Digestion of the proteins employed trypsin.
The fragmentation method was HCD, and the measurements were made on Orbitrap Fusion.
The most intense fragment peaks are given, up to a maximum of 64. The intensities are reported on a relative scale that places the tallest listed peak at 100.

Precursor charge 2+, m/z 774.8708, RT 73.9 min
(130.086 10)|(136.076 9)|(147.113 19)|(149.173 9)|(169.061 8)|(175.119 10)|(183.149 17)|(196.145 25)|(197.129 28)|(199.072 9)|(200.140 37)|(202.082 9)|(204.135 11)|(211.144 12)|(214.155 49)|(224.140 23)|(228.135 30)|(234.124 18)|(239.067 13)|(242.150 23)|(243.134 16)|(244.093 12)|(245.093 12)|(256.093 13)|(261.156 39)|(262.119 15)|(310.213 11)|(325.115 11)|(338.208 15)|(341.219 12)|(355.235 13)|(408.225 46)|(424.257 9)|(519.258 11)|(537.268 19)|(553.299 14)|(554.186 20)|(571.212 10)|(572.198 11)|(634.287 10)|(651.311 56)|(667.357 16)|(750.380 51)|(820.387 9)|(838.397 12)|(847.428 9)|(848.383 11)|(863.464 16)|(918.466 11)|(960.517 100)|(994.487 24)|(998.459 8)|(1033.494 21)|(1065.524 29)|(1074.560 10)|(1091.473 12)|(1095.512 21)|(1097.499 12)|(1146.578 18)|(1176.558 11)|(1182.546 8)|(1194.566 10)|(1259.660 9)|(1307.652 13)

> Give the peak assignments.
m/z 960.517: y9
m/z 651.311: y6
m/z 750.380: y7
m/z 408.225: y4
m/z 261.156: y3
m/z 537.268: y5
m/z 147.113: y1
m/z 863.464: y8
m/z 262.119: FGG internal
m/z 553.299: PIVNE internal
m/z 256.093: b3-H2O
m/z 204.135: y2
m/z 519.258: y5-H2O
m/z 310.213: PIV internal
m/z 572.198: b6-NH3
m/z 130.086: y1-NH3
m/z 571.212: b6-H2O
m/z 1074.560: y10
m/z 634.287: y6-NH3
m/z 424.257: NPIV internal
m/z 169.061: b2-H2O

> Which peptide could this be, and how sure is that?
EGSSNNPIVNEFGGK
Posterior probability: 99%

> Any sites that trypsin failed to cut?
Missed sites: 0.